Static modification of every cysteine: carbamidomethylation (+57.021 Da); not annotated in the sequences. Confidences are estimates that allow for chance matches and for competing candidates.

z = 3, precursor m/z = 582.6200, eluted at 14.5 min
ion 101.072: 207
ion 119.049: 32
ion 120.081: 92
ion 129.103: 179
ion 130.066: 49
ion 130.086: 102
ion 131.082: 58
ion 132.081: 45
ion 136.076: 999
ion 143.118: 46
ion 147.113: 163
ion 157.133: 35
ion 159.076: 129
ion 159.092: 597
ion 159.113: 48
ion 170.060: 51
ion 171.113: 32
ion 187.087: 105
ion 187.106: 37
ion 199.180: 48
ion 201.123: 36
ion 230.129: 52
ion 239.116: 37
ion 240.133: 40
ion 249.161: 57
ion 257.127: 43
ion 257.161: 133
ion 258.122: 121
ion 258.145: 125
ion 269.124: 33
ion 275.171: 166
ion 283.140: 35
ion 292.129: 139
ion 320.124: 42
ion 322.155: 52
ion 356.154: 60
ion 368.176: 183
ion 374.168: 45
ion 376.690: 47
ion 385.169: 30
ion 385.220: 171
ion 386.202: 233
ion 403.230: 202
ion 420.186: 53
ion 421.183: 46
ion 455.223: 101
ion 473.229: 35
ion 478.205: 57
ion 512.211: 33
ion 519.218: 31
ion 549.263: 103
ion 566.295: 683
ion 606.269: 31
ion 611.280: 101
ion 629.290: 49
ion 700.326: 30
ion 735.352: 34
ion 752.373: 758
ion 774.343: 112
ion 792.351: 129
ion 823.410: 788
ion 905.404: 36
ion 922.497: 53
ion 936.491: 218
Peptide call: ASQSVSSYLAWYQQK (99%)
Chemical formula: C79H116N20O25; Error: -2.2 ppm; Share of listed intensity explained: 84%; Cleavages seen: 9 of 14; Observed mass: 1744.838 Da
Marked peaks: 136.076 is imm(Y); 823.410 is y6; 752.373 is y5; 566.295 is y4; 159.092 is imm(W); 386.202 is y3-17; 936.491 is y7; 101.072 is imm(Q); 403.230 is y3; 368.176 is y5-17^2; 129.103 is y1-18; 385.220 is y3-18; 275.171 is y2; 147.113 is y1; 292.129 is YQ internal; 257.161 is y2-18; 792.351 is b8-18; 159.076 is b2; 258.145 is y2-17; 258.122 is AW internal; 549.263 is y4-17; 130.086 is y1-17; 455.223 is b5-18; 356.154 is b4-18; 131.082 is a2; 478.205 is WYQ internal; 420.186 is YQQ internal; 230.129 is AW-28 internal; 629.290 is b7-18; 159.113 is SV-28 internal; 376.690 is y5^2; 421.183 is AWY internal; 374.168 is b4; 187.106 is SV internal; 735.352 is y5-17; 269.124 is b3-18; 606.269 is WYQQ internal

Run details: The biological material was derived from Homo sapiens. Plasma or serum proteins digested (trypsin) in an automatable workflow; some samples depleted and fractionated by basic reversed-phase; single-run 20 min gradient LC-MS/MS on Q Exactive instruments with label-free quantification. Protein cleavage by trypsin. The experiment used HCD for fragmentation.